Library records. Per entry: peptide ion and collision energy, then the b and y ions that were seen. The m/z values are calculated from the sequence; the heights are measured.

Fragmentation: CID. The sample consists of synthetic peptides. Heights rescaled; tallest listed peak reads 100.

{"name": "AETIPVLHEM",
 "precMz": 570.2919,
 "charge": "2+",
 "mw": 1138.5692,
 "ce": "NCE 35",
 "mz": [201.087, 279.101, 302.135, 363.186, 415.219, 416.160, 419.728, 431.245, 470.252, 495.766, 512.271, 529.244, 534.773, 611.340, 628.312, 724.424, 725.365, 838.449, 861.483, 939.497, 990.525],
 "i": [5, 1, 11, 3, 21, 10, 1, 1, 3, 3, 2, 4, 1, 2, 2, 4, 100, 5, 1, 13, 1],
 "ann": ["b2+", "y2+", "b3+", "y6++", "b4+", "y3+", "y7++", "b8++", "y8++", "b9++", "b5+", "y4+", "y9++", "b6+", "y5+", "b7+", "y6+", "y7+", "b8+", "y8+", "b9+"]}

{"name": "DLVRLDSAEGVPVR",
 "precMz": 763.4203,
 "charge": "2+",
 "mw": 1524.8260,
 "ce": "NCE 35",
 "mz": [229.118, 274.187, 328.187, 364.208, 371.240, 400.219, 465.238, 470.309, 484.288, 500.259, 527.330, 578.304, 597.372, 626.830, 649.365, 656.373, 676.364, 705.907, 712.399, 727.410, 799.431, 814.442, 870.468, 929.469, 999.511, 1042.553, 1056.532, 1155.600, 1198.654, 1252.653, 1297.722, 1351.722],
 "i": [1, 1, 1, 1, 7, 1, 1, 2, 4, 1, 27, 1, 9, 2, 4, 3, 1, 100, 34, 9, 2, 44, 2, 11, 19, 11, 4, 14, 1, 1, 1, 8],
 "ann": ["b2+", "y2+", "b3+", "y7++", "y3+", "b7++", "y9++", "y4+", "b4+", "b9++", "y5+", "b11++", "b5+", "b12++", "y12++", "y6+", "b13++", "y13++", "b6+", "y7+", "b7+", "y8+", "b8+", "y9+", "b9+", "y10+", "b10+", "b11+", "y11+", "b12+", "y12+", "b13+"]}

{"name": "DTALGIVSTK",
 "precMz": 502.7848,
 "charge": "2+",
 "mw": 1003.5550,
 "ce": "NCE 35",
 "mz": [147.113, 217.082, 248.160, 274.176, 288.119, 302.687, 335.193, 359.229, 394.747, 401.203, 434.261, 445.271, 458.225, 547.345, 571.309, 604.366, 670.377, 717.451, 757.409, 788.488, 858.457, 889.535],
 "i": [1, 9, 3, 1, 21, 1, 23, 2, 5, 36, 23, 4, 9, 11, 16, 100, 17, 33, 4, 35, 2, 1],
 "ann": ["y1+", "b2+", "y2+", "y5++", "b3+", "y6++", "y3+", "y7++", "y8++", "b4+", "y4+", "y9++", "b5+", "y5+", "b6+", "y6+", "b7+", "y7+", "b8+", "y8+", "b9+", "y9+"]}

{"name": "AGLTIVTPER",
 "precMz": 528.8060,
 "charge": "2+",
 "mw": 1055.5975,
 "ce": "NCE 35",
 "mz": [175.119, 242.150, 301.169, 304.162, 343.198, 401.214, 408.235, 456.282, 464.777, 493.287, 502.262, 555.350, 601.330, 656.398, 714.414, 753.451, 815.462, 882.493, 928.546],
 "i": [5, 5, 2, 1, 13, 29, 7, 42, 3, 7, 56, 27, 100, 15, 25, 1, 18, 2, 2],
 "ann": ["y1+", "b3+", "y5++", "y2+", "b4+", "y3+", "y7++", "b5+", "y8++", "y9++", "y4+", "b6+", "y5+", "b7+", "y6+", "b8+", "y7+", "b9+", "y8+"]}

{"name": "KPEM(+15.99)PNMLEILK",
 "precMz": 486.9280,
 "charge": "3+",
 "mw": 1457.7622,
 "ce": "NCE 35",
 "mz": [147.113, 187.144, 226.155, 251.620, 251.665, 260.197, 300.147, 308.207, 355.198, 357.168, 373.281, 373.728, 422.688, 479.230, 479.276, 502.233, 502.324, 543.752, 552.793, 599.286, 600.294, 615.408, 617.315, 656.836, 665.841, 713.329, 746.448, 844.369, 860.491, 957.453, 957.544, 1086.496, 1104.579, 1199.580],
 "i": [4, 1, 4, 2, 2, 6, 1, 9, 4, 52, 22, 22, 35, 38, 38, 100, 100, 8, 4, 4, 9, 69, 5, 16, 7, 9, 42, 7, 2, 1, 1, 1, 1, 1],
 "ann": ["y1+", "y3++", "b2+", "b4++", "y4++", "y2+", "b5++", "y5++", "b3+", "b6++", "y3+", "y6++", "b7++", "b8++", "y8++", "b4+", "y4+", "b9++", "y9++", "b5+", "b10++", "y5+", "y10++", "b11++", "y11++", "b6+", "y6+", "b7+", "y7+", "b8+", "y8+", "b9+", "y9+", "b10+"]}

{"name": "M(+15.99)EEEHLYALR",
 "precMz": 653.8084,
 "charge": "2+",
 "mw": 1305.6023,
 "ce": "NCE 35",
 "mz": [277.085, 288.203, 318.197, 336.618, 359.240, 386.727, 393.160, 406.128, 451.248, 474.692, 515.769, 522.303, 535.170, 566.753, 580.291, 635.388, 672.229, 772.446, 785.313, 901.489, 948.377, 1019.414, 1030.532, 1132.498, 1159.574],
 "i": [12, 11, 1, 1, 38, 12, 1, 21, 6, 1, 22, 100, 12, 1, 13, 84, 20, 88, 36, 58, 26, 15, 41, 17, 5],
 "ann": ["b2+", "y2+", "y5++", "b5++", "y3+", "y6++", "b6++", "b3+", "y7++", "b7++", "y8++", "y4+", "b4+", "b9++", "y9++", "y5+", "b5+", "y6+", "b6+", "y7+", "b7+", "b8+", "y8+", "b9+", "y9+"]}

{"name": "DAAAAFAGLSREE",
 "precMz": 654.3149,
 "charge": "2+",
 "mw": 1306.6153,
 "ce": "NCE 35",
 "mz": [187.071, 258.108, 277.103, 329.146, 381.193, 400.183, 433.204, 454.727, 490.246, 516.267, 520.236, 525.764, 547.251, 561.283, 580.788, 618.288, 633.320, 675.310, 690.342, 761.379, 788.394, 875.426, 908.447, 979.484, 1031.527, 1050.521, 1121.559, 1160.569],
 "i": [1, 6, 15, 7, 1, 14, 52, 1, 1, 8, 45, 1, 18, 4, 67, 34, 9, 10, 54, 30, 46, 45, 27, 13, 100, 5, 1, 24],
 "ann": ["b2+", "b3+", "y2+", "b4+", "y7++", "b5+", "y3+", "y8++", "y9++", "b11++", "y4+", "y10++", "b6+", "y11++", "b12++", "b7+", "y5+", "b8+", "y6+", "y7+", "b9+", "b10+", "y8+", "y9+", "b11+", "y10+", "y11+", "b12+"]}